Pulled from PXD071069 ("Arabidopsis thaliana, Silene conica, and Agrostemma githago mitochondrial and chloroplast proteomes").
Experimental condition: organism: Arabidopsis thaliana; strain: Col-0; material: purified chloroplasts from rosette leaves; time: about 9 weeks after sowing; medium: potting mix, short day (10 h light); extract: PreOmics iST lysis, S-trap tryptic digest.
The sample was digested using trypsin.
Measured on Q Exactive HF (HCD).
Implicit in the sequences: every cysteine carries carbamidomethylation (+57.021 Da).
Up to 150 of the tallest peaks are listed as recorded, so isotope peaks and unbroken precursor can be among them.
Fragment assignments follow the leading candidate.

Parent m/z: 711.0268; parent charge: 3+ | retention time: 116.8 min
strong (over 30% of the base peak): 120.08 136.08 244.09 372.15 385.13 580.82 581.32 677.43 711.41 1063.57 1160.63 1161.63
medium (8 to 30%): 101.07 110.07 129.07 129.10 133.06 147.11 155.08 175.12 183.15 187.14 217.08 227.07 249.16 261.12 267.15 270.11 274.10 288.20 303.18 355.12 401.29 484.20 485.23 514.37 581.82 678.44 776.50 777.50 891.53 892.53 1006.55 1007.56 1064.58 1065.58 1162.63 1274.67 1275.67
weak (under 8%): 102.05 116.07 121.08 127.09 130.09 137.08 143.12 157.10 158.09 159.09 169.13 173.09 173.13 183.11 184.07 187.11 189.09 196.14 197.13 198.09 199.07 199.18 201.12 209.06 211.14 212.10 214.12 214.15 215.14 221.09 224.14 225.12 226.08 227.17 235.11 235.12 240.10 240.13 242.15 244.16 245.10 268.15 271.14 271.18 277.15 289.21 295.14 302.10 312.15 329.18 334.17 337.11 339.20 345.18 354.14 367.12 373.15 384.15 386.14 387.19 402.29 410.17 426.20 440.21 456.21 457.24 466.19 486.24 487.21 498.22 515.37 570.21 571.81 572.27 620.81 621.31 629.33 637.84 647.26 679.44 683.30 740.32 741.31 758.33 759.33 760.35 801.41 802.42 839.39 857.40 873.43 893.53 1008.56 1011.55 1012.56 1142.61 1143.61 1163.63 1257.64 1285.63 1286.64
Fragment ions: 175.12 -> y1 +R, 288.20 -> y2 +L, 401.29 -> y3 +I, 514.37 -> y4 +I, 677.43 -> y5 +Y, 776.50 -> y6 +V, 891.53 -> y7 +D, 1006.55 -> y8 +D, 1063.57 -> y9 +G, 1160.63 -> y10 +P, 580.82 -> y10(2+), 1274.67 -> y11 +N, 637.84 -> y11(2+), 244.09 -> b2 +DQ, 372.15 -> b3 +Q, 485.23 -> b4 +I, 572.27 -> b5 +S, 758.33 -> b7 +EG, 857.40 -> b8 +V, 158.09 -> y1-NH3, 271.18 -> y2-NH3, 1142.61 -> y10-H2O, 571.81 -> y10-H2O(2+), 1257.64 -> y11-NH3, 629.33 -> y11-NH3(2+), 226.08 -> b2-H2O, 227.07 -> b2-NH3, 354.14 -> b3-H2O, 355.12 -> b3-NH3, 683.30 -> b6-H2O, 740.32 -> b7-H2O, 839.39 -> b8-H2O, 457.24 -> a4, 127.09 -> internal PG-CO, 129.10 -> internal GV-CO, 155.08 -> internal PG, 157.10 -> internal GV, 173.13 -> internal IS-CO, 183.11 -> internal IS-H2O, 189.09 -> internal SE-CO, 199.07 -> internal SE-H2O, 199.18 -> internal II-CO, 201.12 -> internal IS, 212.10 -> internal NP, 214.12 -> internal VN, 214.15 -> internal QI-CO, 217.08 -> internal SE, 227.17 -> internal II, 242.15 -> internal QI, 249.16 -> internal YI-CO, 270.11 -> internal PGD, 271.14 -> internal GVN, 274.10 -> internal SEG, 277.15 -> internal YI, 329.18 -> internal QIS, 384.15 -> internal NPGD, 385.13 -> internal PGDD, 387.19 -> internal ISEG, 484.20 -> internal PGDDV, 647.26 -> internal PGDDVY, 101.07 -> Imm-Q, 102.05 -> Imm-E, 136.08 -> Imm-Y, 137.08 -> Imm-Y+i, 245.10 -> b2+i, 289.21 -> y2+i, 373.15 -> b3+i, 386.14 -> internal PGDD+i, 402.29 -> y3+i, 486.24 -> b4+i, 515.37 -> y4+i, 581.32 -> y10(2+)+i, 581.82 -> y10(2+)+2i, 678.44 -> y5+i, 679.44 -> y5+2i, 759.33 -> b7+i, 777.50 -> y6+i, 892.53 -> y7+i, 893.53 -> y7+2i, 1007.56 -> y8+i, 1008.56 -> y8+2i, 1064.58 -> y9+i, 1065.58 -> y9+2i, 1143.61 -> y10-H2O+i, 1161.63 -> y10+i, 1162.63 -> y10+2i, 1163.63 -> y10+3i, 1275.67 -> y11+i
Likeliest peptide: DQQISEGVNPGDDVYIILR
Match confidence: 99%
Modifications: none
Calculated monoisotopic mass: 2130.0593 Da
Precursor mass error: -0.3 ppm
Explained intensity: 75%
Backbone bonds with an ion: 16 of 18
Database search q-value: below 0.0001
Measured neutral mass: 2130.059 Da
Residues whose order the peaks leave open: D1-Q2, E6-G7